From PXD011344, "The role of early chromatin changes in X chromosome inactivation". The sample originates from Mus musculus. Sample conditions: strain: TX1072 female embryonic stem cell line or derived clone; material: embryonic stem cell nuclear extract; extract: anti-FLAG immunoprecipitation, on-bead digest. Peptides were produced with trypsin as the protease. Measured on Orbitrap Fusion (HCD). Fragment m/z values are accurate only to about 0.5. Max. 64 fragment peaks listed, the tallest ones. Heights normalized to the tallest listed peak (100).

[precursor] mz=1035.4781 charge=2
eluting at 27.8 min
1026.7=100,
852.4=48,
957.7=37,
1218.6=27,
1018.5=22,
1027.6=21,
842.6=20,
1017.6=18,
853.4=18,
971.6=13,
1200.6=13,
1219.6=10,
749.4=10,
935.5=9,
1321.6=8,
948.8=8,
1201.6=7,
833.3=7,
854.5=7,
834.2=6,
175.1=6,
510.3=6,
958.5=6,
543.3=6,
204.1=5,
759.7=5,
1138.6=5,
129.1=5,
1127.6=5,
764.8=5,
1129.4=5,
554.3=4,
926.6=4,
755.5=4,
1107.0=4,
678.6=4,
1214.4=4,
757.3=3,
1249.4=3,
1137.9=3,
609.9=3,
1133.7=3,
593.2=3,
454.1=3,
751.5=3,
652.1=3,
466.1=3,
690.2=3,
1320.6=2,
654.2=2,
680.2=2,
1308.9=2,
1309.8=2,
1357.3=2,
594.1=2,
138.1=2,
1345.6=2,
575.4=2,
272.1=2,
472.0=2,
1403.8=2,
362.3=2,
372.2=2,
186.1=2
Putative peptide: AEADRPPDPWADRTEMGR (0.99)
Calculated monoisotopic mass: 2068.9385 Da
Share of listed intensity explained: 52%
Bonds covered: 8 of 17
Taxon: Mus musculus
Neutral mass: 2068.942 Da
Residues whose order the peaks leave open: A1-A3, P6-D8, P9-W10, A11-D12, T14-G17
Fragment matches:
y1	175.1
b3	272.1
b5	543.3
y5	593.2
y10²⁺	609.9
y6	749.4
y14²⁺	842.6
b8	852.4
b8 isotope	853.4
y8	935.5
b17²⁺	948.8
precursor-H2O²⁺	1026.7
y10-H2O	1200.6
y10	1218.6
y10 isotope	1219.6
b12	1321.6